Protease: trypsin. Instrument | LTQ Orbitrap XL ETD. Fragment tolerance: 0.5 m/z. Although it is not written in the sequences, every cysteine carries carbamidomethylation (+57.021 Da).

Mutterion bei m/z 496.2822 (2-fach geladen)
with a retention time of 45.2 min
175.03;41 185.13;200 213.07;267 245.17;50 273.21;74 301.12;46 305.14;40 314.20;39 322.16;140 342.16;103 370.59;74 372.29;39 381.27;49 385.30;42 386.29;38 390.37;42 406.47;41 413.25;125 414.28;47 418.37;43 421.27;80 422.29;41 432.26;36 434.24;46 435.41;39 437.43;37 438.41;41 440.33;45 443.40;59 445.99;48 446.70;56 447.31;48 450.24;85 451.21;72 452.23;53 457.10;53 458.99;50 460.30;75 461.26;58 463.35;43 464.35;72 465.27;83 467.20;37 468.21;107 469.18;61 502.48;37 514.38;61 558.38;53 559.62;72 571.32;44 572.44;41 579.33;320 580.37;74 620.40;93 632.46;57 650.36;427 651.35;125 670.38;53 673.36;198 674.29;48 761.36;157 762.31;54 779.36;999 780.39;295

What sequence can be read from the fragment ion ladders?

The precursor appears at m/z 496.2822 with charge 2+; its neutral mass is 990.550 Da.

y-ion ladder, read starting at the C-terminus, from H2O plus a proton (19.018):
y1 175.03: +156.01 = R
y2 322.16: +147.13 = F
y3 421.27: +99.11 = V
y5 579.33: +158.06 = tentatively A + S, or G + T, order unknown
y6 650.36: +71.03 = A
y7 779.36: +129.00 = E
What is left from the last y ion to MH+: 212.20 = tentatively D + P, or L/I + V, order unknown

Reading the b ions from the N-terminus, with a proton (1.007) as the start:
b2 213.07: +212.06 = tentatively D + P, or L/I + V, order unknown
b3 342.16: +129.09 = E
b4 413.25: +71.09 = A
b5 514.38: +101.13 = T
b6 571.32: +56.94 = G
b7 670.38: +99.06 = V
From: last b ion; to: whole peptide (MH+ - H2O); difference: 303.17 = tentatively F + R, or M(+15.99) + R, order unknown

That gives [212.06]EATGVFR; these steps do not settle the rest.

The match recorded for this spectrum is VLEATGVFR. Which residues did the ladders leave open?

VL weighs 212.152, for the gap of 212.06.
The peptide's calculated mass is 990.550 Da.

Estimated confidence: secure, 99%
Ions assigned:
- 779.36: y7
- 650.36: y6
- 579.33: y5
- 780.39: y7+i
- 213.07: b2
- 185.13: a2
- 761.36: y7-18
- 322.16: y2
- 651.35: y6+i
- 413.25: b4
- 342.16: b3
- 421.27: y3
- 580.37: y5+i
- 514.38: b5
- 670.38: b7
- 414.28: b4+i
- 571.32: b6
- 175.03: y1
- 305.14: y2-17
- 314.20: a3